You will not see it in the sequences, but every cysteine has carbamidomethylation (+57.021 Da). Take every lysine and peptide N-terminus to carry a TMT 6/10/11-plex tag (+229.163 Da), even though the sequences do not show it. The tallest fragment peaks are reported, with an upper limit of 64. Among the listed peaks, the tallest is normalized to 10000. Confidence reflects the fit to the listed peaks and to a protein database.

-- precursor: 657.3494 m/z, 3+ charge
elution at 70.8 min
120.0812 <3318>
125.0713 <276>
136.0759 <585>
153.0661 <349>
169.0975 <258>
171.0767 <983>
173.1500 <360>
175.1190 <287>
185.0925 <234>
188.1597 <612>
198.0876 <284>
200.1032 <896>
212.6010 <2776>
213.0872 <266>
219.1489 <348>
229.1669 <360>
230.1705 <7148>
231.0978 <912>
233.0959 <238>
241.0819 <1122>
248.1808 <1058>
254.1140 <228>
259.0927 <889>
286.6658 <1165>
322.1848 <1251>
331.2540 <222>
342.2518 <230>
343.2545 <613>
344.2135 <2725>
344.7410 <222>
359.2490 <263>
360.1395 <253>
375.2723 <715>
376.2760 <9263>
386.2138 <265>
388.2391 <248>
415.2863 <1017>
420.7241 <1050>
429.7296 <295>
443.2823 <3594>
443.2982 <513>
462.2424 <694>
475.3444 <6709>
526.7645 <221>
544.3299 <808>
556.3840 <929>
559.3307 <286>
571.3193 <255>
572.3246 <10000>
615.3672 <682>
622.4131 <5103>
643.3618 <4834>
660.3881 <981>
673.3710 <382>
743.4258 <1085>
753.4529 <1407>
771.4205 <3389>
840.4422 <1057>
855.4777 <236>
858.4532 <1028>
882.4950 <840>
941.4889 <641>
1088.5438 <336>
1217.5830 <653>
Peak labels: b_3 572.3246, y_1 376.2760, intact tag 230.1705, y_2 475.3444, y_3 622.4131, b_4 643.3618, b_2 443.2823, b_5 771.4205, imm(F) 120.0812, b_1 344.2135, y_4 753.4529, int. EE-H2O 241.0819, a_5 743.4258, b_6-H2O 840.4422, b_6 858.4532, a_2 415.2863, int. TE 231.0978, int. AQ 200.1032, int. EE 259.0927, y_5 882.4950, a_3 544.3299, a_4 615.3672, b_9 1217.5830, b_7-H2O 941.4889, b_8 1088.5438, int. TE-H2O 213.0872, y_1-NH3 359.2490, int. TEE 360.1395
Ranking: {"NVEAQSTEEMFVK": "secure, 99%"}
Error: +1.6 ppm
Intensity explained: 78%
Bond coverage: 11 of 12
Species: Mus musculus
Precursor neutral mass: 1969.026 Da

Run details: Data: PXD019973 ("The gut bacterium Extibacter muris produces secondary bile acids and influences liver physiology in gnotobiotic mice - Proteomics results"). Biological source: Mus musculus. Sample details: material: liver. The protein sample was treated with trypsin for digestion. MS instrument: Q Exactive HF.